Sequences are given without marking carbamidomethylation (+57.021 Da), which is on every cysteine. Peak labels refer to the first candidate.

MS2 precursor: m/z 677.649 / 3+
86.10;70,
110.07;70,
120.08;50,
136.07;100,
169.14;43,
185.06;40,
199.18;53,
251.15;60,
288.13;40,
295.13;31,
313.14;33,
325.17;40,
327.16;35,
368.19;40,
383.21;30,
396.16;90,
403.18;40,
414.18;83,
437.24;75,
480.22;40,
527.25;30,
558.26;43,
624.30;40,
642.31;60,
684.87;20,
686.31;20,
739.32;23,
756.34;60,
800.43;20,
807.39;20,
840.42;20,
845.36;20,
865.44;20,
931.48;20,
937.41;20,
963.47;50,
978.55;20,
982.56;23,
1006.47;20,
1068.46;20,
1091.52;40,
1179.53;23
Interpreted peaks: y3 (437.24), y7 (963.47), y8 (1091.52), b3 (414.18), b6 (756.34), b9 (1068.46), y11-H2O++ (686.31), b3-H2O (396.16), imm L/I (86.10), imm H (110.07), imm F (120.08)
Possible identities:
1) EFHLDNPSQYFTDYVR, probability 0.90
Mods: none; Monoisotopic mass: 2029.9170 Da; Share of listed intensity explained: 37%; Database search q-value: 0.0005; Taxon: Escherichia coli; Precursor neutral mass: 2029.925 Da

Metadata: Biological source: Escherichia coli. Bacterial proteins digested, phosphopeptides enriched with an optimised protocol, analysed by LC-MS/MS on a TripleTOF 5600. Sample conditions: extract: phosphopeptide enrichment. Digest: trypsin. Run on TripleTOF 5600.